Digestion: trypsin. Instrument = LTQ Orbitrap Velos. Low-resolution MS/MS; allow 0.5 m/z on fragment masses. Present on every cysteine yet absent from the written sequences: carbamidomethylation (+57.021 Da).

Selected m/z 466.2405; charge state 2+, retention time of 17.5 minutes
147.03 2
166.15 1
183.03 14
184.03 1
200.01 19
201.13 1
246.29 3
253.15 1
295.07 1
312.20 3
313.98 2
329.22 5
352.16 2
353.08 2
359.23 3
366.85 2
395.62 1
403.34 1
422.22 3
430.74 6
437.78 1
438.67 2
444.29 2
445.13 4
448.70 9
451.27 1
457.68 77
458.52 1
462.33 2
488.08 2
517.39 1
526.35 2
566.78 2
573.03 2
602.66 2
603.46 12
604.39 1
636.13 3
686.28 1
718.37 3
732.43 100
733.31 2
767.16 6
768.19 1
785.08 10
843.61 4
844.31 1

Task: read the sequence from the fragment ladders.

The precursor, m/z 466.2405 with charge state 2+, has neutral mass 930.466 Da.

From the C-terminus, the y series, with water plus one proton (19.018) as its origin:
y2 246.29: +227.27 = tentatively A + R, or K/Q + V, or L/I + N, order unknown
y3 359.23: +112.94 = L/I
y5 603.46: +244.23 = tentatively D + E, or F + P, or L/I + M, or M(+15.99) + P, order unknown
y6 732.43: +128.97 = E
Subtracting the last y ion from MH+: 199.04 = tentatively A + K/Q, order unknown

b series (read from the N-terminus; start 1.007, a proton):
b2 200.01: +199.00 = tentatively A + K/Q, order unknown
b3 329.22: +129.21 = E
b4 444.29: +115.07 = D
b5 573.03: +128.74 = E
b7 785.08: +212.05 = tentatively D + P, or L/I + V, order unknown
Last b -> MH+ - H2O (whole peptide): 128.38 = K/Q

Given the precursor mass, the b ion at 785.08 and the y ion at 246.29 break bonds that are 98.89 apart: V

Reading, N- to C-terminus: (199.00 Da)EDELV(K/Q) (unresolved stretches are given as masses). L is written for L/I.

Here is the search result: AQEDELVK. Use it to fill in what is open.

- AQ: calculated 199.096, observed 199.00
Total: 930.466 Da calculated, 930.466 Da from the precursor.

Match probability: 0.99
Identified fragments: y2+ 246.29, y3+ 359.23, y5+ 603.46, y6+ 732.43, y6++ 366.85, y7++ 430.74, b2+ 200.01, b3+ 329.22, b4+ 444.29, b5+ 573.03, b7+ 785.08, b2-NH3+ 183.03, b3-NH3+ 312.20, parent-H2O++ 457.68, y5+ isotope 604.39, y6+ isotope 733.31